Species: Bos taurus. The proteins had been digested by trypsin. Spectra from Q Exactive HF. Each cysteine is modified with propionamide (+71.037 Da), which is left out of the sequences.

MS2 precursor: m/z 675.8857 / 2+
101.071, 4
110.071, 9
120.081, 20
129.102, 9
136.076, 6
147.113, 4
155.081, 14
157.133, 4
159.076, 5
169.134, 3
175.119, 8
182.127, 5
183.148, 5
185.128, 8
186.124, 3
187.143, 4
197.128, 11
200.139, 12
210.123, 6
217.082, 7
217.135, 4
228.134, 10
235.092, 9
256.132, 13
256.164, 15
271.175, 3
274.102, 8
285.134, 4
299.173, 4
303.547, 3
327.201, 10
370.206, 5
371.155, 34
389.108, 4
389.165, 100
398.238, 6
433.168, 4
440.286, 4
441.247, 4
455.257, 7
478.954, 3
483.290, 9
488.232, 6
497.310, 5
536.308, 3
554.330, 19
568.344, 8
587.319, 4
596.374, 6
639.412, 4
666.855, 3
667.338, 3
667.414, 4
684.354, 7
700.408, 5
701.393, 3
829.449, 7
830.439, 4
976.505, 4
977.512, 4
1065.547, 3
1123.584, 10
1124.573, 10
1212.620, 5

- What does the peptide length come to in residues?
  Residues: 15.

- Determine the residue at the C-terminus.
  D = aspartate.

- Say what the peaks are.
  235.092 y2
389.165 y4
488.232 y5
684.354 y7
185.128 b2
256.164 b3
440.286 b5
568.344 b7
667.414 b8
217.082 y2-H2O
274.102 y3-H2O
371.155 y4-H2O
157.133 a2
228.134 int AGV
299.173 int AAGV
327.201 int AIAA

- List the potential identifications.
  #1 AIAIAAGVPVVPGTD [very strong]

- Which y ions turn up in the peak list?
  y2, y4, y5 and y7.